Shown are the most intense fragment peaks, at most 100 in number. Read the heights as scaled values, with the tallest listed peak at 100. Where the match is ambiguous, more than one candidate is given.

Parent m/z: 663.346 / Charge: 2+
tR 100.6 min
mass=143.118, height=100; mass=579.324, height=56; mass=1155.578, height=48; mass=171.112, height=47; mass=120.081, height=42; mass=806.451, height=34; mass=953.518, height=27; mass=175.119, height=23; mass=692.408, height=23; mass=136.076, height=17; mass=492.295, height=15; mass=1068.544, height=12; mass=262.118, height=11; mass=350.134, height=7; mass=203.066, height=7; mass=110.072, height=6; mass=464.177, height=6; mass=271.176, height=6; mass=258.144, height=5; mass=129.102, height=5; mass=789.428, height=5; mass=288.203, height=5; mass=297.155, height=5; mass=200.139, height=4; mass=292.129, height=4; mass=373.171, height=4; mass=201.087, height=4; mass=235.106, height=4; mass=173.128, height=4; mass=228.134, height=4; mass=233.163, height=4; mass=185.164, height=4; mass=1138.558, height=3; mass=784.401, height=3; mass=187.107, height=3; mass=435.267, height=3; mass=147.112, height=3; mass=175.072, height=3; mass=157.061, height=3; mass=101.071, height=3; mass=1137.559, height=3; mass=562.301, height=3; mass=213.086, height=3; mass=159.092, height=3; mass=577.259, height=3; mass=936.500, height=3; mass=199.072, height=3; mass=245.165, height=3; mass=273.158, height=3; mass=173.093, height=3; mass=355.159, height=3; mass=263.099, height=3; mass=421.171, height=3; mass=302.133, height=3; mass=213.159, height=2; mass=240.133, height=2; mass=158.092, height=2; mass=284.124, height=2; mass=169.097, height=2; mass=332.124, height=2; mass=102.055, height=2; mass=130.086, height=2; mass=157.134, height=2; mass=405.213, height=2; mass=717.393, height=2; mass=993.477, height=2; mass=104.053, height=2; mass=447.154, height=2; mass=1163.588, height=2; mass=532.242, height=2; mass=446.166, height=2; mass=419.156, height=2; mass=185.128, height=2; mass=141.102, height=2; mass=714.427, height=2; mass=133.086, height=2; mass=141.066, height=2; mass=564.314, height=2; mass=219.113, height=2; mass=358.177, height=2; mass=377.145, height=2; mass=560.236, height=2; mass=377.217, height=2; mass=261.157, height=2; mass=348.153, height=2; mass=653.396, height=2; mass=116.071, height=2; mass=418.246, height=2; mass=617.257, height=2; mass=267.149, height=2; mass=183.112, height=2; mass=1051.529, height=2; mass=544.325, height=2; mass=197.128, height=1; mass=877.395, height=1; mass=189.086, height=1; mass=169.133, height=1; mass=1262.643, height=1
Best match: AVSDFNISGFIR - secure
Formula: C60H92N16O18 | Calculated monoisotopic mass: 1324.6776 Da | Observed mass: 1324.677 Da | Stretches of unproven order: A1-V2
Matched peaks: 143.118 a2, 579.324 y5, 1155.578 y10, 171.112 b2, 120.081 immonium F, 806.451 y7, 953.518 y8, 175.119 y1, 692.408 y6, 492.295 y4, 1068.544 y9, 262.118 int. FN, 350.134 int. SDF, 203.066 int. SD, 464.177 int. SDFN, 271.176 y2-NH3, 258.144 b3, 789.428 y7-NH3, 288.203 y2, 200.139 int. NI-CO, 292.129 int. SGF, 373.171 b4, 228.134 int. NI, 233.163 int. FI-CO, 1138.558 y10-NH3, 187.107 int. VS, 435.267 y3, 175.072 int. SD-CO, 1137.559 y10-H2O, 562.301 y5-NH3, 936.500 y8-NH3, 355.159 b4-H2O, 302.133 int. VSD, 240.133 b3-H2O, 158.092 y1-NH3, 284.124 int. VSD-H2O, 169.097 int. VS-H2O, 332.124 int. SDF-H2O, 405.213 int. ISGF, 377.145 int. DFN, 261.157 int. FI, 418.246 y3-NH3, 617.257 b6-NH3, 1051.529 y9-NH3

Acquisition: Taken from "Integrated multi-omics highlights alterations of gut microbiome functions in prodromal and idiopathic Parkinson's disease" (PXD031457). Conditions of this sample: organism: human gut metagenome; material: feces. The protease here was trypsin. Analysis was carried out on Q Exactive HF.